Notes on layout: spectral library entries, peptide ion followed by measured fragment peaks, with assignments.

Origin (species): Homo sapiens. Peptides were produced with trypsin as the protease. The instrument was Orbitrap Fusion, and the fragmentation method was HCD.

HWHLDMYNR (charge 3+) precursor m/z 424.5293
<pre>
120.08 (rel. int. 6)
130.06 (rel. int. 3)
136.08 (rel. int. 14) imm Y
157.13 (rel. int. 2)
158.09 (rel. int. 4) y1-NH3+
159.09 (rel. int. 4) imm W
170.06 (rel. int. 4)
171.08 (rel. int. 2)
173.41 (rel. int. 5)
175.12 (rel. int. 20) y1+
183.11 (rel. int. 4)
195.09 (rel. int. 2)
201.12 (rel. int. 3) int(LD-CO)
208.59 (rel. int. 4)
217.11 (rel. int. 49)
219.08 (rel. int. 4) int(DM-CO)
222.10 (rel. int. 3) b3-H2O++
224.12 (rel. int. 3)
229.12 (rel. int. 7) int(LD)
231.11 (rel. int. 22) b3++
247.07 (rel. int. 2) int(DM)
251.15 (rel. int. 3) int(HL)
255.11 (rel. int. 4)
267.12 (rel. int. 3)
272.13 (rel. int. 12) y2-NH3+
273.65 (rel. int. 6)
279.12 (rel. int. 3)
287.65 (rel. int. 10) b4++
289.16 (rel. int. 17) y2+
296.15 (rel. int. 7) a2+
307.12 (rel. int. 4)
309.17 (rel. int. 3)
314.14 (rel. int. 42)
324.14 (rel. int. 43) b2+
326.13 (rel. int. 11)
340.14 (rel. int. 4)
345.16 (rel. int. 100) b5++
348.17 (rel. int. 3)
366.18 (rel. int. 6) int(HLD)
383.22 (rel. int. 8)
396.68 (rel. int. 3)
406.19 (rel. int. 3) y6++
410.68 (rel. int. 6) b6++
418.17 (rel. int. 4)
418.52 (rel. int. 11) prec-H2O+++
435.20 (rel. int. 7) y3-NH3+
437.23 (rel. int. 2) int(WHL)
443.19 (rel. int. 86) b3-H2O+
452.22 (rel. int. 52) y3+
461.20 (rel. int. 43) b3+
465.22 (rel. int. 3)
474.72 (rel. int. 7) y7++
552.26 (rel. int. 5) int(WHLD)
559.25 (rel. int. 6) y8-NH3++
566.24 (rel. int. 5) y4-NH3+
567.76 (rel. int. 8) y8++
583.26 (rel. int. 87) y4+
680.28 (rel. int. 5) y5-H2O+
681.26 (rel. int. 5) y5-NH3+
689.31 (rel. int. 11) b5+
698.29 (rel. int. 86) y5+
708.27 (rel. int. 5)
811.37 (rel. int. 19) y6+
820.35 (rel. int. 4) b6+
</pre>
Match confidence: confident, 99%

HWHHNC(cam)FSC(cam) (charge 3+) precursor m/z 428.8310
<pre>
120.08 (rel. int. 16) imm F
126.05 (rel. int. 29)
133.04 (rel. int. 30) imm C(cam)
138.05 (rel. int. 18)
139.05 (rel. int. 3)
144.07 (rel. int. 16)
159.09 (rel. int. 3) imm W
162.02 (rel. int. 26)
168.07 (rel. int. 6)
173.41 (rel. int. 7)
179.05 (rel. int. 64) y1+
186.08 (rel. int. 26)
204.09 (rel. int. 24)
211.14 (rel. int. 3)
248.07 (rel. int. 4) y2-H2O+
252.11 (rel. int. 4)
266.08 (rel. int. 14) y2+
275.08 (rel. int. 4)
275.12 (rel. int. 3)
282.12 (rel. int. 3)
296.15 (rel. int. 9) a2+
299.63 (rel. int. 5) b4++
308.20 (rel. int. 12)
314.14 (rel. int. 5)
324.14 (rel. int. 16) b2+
331.14 (rel. int. 7)
342.66 (rel. int. 6)
356.66 (rel. int. 26) b5++
359.03 (rel. int. 30)
363.48 (rel. int. 3)
365.17 (rel. int. 6)
369.16 (rel. int. 5)
369.49 (rel. int. 3)
391.17 (rel. int. 17)
393.29 (rel. int. 5)
414.66 (rel. int. 3)
421.28 (rel. int. 11)
422.67 (rel. int. 24)
422.83 (rel. int. 3) prec-H2O+++
436.67 (rel. int. 39) b6++
443.19 (rel. int. 15) b3-H2O+
450.70 (rel. int. 5)
461.20 (rel. int. 8) b3+
464.70 (rel. int. 6)
487.69 (rel. int. 4)
489.20 (rel. int. 3)
496.21 (rel. int. 20)
504.32 (rel. int. 3)
510.20 (rel. int. 15) b7++
522.33 (rel. int. 5)
530.72 (rel. int. 4)
531.29 (rel. int. 3)
536.20 (rel. int. 3)
544.72 (rel. int. 27) b8-H2O++
553.72 (rel. int. 12) b8++
557.33 (rel. int. 3)
562.24 (rel. int. 4)
598.26 (rel. int. 5) b4+
628.23 (rel. int. 3)
637.35 (rel. int. 10)
653.35 (rel. int. 4)
654.38 (rel. int. 100)
712.30 (rel. int. 4) b5+
765.29 (rel. int. 3)
</pre>
Match confidence: confident, 99%